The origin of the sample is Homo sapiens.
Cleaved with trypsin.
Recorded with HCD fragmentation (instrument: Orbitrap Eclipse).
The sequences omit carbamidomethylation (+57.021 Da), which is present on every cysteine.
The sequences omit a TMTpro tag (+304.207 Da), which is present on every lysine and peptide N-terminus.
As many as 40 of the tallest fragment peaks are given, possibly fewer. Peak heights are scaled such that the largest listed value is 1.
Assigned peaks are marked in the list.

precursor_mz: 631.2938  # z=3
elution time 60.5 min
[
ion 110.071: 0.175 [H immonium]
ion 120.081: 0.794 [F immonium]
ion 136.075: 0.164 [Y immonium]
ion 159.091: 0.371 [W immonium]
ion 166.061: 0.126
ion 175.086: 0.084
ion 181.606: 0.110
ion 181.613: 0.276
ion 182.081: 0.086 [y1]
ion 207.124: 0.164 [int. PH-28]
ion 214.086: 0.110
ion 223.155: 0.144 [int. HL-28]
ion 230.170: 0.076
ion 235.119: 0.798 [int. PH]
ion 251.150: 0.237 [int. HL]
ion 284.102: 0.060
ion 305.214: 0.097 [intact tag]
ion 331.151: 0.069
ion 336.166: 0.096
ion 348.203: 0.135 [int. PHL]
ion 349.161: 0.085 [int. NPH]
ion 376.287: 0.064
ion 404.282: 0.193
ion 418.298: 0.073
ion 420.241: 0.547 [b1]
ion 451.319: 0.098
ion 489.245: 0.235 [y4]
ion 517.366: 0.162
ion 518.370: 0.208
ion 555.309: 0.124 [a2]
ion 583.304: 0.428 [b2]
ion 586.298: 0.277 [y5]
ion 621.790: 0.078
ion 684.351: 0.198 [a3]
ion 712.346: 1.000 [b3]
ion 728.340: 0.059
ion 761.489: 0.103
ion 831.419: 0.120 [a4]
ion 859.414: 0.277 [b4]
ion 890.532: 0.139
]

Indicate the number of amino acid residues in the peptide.
It has 12 residues.

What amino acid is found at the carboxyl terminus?
Tyrosine, symbol Y.

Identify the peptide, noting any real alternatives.
DYEFM[Oxidation]WNPHLGY
Match probability: 98%

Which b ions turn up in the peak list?
b1, b2, b3 and b4.

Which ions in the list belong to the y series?
y1, y4 and y5.